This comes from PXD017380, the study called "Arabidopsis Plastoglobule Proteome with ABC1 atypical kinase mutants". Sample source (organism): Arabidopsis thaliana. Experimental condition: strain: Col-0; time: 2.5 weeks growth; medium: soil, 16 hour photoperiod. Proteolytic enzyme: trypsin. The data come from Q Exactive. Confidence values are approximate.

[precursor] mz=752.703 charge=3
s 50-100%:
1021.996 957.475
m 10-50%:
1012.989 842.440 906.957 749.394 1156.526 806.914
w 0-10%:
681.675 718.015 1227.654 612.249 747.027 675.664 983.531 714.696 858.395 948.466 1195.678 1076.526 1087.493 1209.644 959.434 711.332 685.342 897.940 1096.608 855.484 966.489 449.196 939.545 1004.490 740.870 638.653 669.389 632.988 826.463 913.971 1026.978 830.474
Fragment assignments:
ion	m/z
y11++	685.342
y12++ +K	749.394
y13++ +D	806.914
y14++ +A	842.440
y15++ +E	906.957
y16++ +T	957.475
y16+++	638.653
y17++ +E	1021.996
y12-NH3++	740.870
y15-H2O++	897.940
y16-H2O++	948.466
y17-H2O++	1012.989
precursor-NH3+++	747.027
Peptide call: NVETEADKFRVNGYSEIER
Confidence in the match: probable
Modifications: none; Explained intensity: 68%; Bond coverage: 7 of 18; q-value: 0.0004; Residues whose order the peaks leave open: N1-V2, F9-R19